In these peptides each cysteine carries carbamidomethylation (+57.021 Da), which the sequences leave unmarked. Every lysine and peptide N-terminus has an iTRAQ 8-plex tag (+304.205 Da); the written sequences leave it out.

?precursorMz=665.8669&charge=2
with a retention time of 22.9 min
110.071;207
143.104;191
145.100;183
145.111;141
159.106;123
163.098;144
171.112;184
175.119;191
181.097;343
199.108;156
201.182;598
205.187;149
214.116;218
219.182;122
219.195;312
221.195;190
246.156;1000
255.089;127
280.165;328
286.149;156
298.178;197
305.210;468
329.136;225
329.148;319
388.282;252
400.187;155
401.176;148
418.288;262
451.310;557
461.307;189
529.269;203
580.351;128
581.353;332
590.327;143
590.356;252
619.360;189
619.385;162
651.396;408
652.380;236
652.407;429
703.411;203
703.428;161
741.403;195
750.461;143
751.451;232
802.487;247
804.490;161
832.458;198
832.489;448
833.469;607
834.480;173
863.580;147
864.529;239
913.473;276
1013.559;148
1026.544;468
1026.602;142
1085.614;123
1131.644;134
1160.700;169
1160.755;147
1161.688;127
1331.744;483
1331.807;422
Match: LGDIVPADAR
Probability: 99%
Alternative assignments: nothing close
Backbone bonds with an ion: 6 of 9
Measured neutral mass: 1329.719 Da
Peak annotations: 175.119 is y1 +R, 246.156 is y2 +A, 529.269 is y5 +PAD, 741.403 is y7 +IV, 913.473 is y9 +GD, 418.288 is b1 +L, 590.356 is b3 +GD, 703.428 is b4 +I, 802.487 is b5 +V, 1085.614 is b8 +PAD, 305.210 is whole tag

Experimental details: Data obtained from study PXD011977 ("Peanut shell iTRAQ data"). Organism: Arachis hypogaea. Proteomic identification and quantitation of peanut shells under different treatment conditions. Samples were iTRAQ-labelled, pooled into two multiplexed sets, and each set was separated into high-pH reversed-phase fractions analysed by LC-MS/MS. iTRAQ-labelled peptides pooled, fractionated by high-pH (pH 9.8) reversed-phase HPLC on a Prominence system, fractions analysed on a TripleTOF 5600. Sample details: run type: fraction series; material: shell; extract: high-pH reversed-phase peptide fraction; itraq channels: mixed treatment conditions. Protein cleavage by trypsin. The mass spectrometer used for acquisition was TripleTOF 5600.